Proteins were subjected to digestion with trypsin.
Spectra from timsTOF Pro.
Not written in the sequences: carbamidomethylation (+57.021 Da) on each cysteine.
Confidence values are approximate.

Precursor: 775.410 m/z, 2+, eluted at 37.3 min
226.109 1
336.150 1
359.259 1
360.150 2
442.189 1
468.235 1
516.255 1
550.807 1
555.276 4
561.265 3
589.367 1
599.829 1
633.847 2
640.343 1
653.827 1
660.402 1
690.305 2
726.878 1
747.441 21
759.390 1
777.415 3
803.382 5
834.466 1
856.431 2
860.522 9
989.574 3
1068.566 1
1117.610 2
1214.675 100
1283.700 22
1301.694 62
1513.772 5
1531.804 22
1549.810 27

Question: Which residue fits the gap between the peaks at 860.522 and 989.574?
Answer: Difference 129.052, in line with glutamate (E) (residue mass 129.043).

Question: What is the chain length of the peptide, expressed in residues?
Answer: It has 14 residues.

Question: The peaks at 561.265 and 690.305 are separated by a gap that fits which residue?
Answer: They sit 129.040 apart, and that matches glutamate (E) (residue mass 129.043).

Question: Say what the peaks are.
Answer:
336.150 → b3
359.259 → y3
442.189 → internal-SPQE
550.807 → y10-NH3 2+
561.265 → b5
589.367 → y5
660.402 → y6
690.305 → b6
747.441 → y7
803.382 → b7
860.522 → y8
989.574 → y9
1117.610 → y10
1214.675 → y11
1283.700 → y12-H2O
1301.694 → y12
1549.810 → precursor

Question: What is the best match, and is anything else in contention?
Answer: TFSPQEISAMVLVK (firm)

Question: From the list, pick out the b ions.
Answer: b3, b5, b6 and b7.

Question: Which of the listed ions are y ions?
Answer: y3, y5, y6, y7, y8, y9, y10, y11 and y12.